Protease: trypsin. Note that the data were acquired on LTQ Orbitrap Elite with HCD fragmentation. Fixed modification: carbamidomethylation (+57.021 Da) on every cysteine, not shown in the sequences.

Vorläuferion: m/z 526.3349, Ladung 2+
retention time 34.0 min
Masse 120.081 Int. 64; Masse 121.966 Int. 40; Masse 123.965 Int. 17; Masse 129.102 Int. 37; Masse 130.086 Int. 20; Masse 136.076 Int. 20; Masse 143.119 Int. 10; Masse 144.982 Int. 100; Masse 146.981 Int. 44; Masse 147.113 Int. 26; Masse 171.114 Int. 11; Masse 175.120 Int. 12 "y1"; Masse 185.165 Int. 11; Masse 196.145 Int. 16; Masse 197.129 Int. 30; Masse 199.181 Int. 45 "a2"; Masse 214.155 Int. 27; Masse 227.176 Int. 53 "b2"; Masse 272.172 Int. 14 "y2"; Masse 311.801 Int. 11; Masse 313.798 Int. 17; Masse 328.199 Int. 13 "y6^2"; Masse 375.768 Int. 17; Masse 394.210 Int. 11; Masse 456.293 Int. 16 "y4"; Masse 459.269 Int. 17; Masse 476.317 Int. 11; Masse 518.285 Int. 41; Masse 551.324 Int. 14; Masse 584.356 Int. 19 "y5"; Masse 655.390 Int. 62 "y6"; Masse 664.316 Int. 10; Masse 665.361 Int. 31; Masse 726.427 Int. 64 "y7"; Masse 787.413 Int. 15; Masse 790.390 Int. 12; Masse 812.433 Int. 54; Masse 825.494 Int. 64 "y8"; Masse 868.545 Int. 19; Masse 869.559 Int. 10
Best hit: LLVAAQAIPR
ID confidence: high, 99%
Chemical formula: C48H86N14O12; Theoretical neutral mass: 1050.6550 Da; Precursor mass error: +0.3 ppm; Matched intensity: 32%; Measured neutral mass: 1050.655 Da